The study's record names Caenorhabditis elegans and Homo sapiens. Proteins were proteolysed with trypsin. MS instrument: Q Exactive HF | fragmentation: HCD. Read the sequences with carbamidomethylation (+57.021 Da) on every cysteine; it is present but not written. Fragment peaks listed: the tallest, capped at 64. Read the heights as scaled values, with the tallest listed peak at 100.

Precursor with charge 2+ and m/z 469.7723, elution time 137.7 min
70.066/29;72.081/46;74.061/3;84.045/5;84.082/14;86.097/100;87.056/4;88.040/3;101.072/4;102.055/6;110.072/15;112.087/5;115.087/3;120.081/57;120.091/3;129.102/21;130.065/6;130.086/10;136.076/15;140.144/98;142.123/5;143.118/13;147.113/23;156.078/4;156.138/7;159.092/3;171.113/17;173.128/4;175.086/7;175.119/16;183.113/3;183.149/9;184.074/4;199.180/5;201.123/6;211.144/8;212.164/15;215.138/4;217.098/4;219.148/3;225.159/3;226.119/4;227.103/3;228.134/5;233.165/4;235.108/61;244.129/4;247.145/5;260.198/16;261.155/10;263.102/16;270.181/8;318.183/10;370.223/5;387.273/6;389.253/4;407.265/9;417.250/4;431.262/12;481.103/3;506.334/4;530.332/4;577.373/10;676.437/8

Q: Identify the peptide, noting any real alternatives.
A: DFVAVFIK (confidence 99%)

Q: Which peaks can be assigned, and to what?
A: immonium V 72.081, immonium K-NH3 84.082, immonium L/I 86.097, a1 88.040, immonium F 120.081, y1-H2O 129.102, y1-NH3 130.086, internal-VA-CO 143.118, y1 147.113, internal-VA 171.113, internal-FV-CO 219.148, a2 235.108, internal-FV 247.145, y2 260.198, b2 263.102, internal-VAV 270.181, internal-FVA 318.183, y3-H2O 389.253, y3 407.265, internal-FVAV 417.250, y4 506.334, y5 577.373, y6 676.437

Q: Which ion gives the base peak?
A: The identity of the m/z 86.097 peak is immonium L/I: the immonium ion of leucine or isoleucine.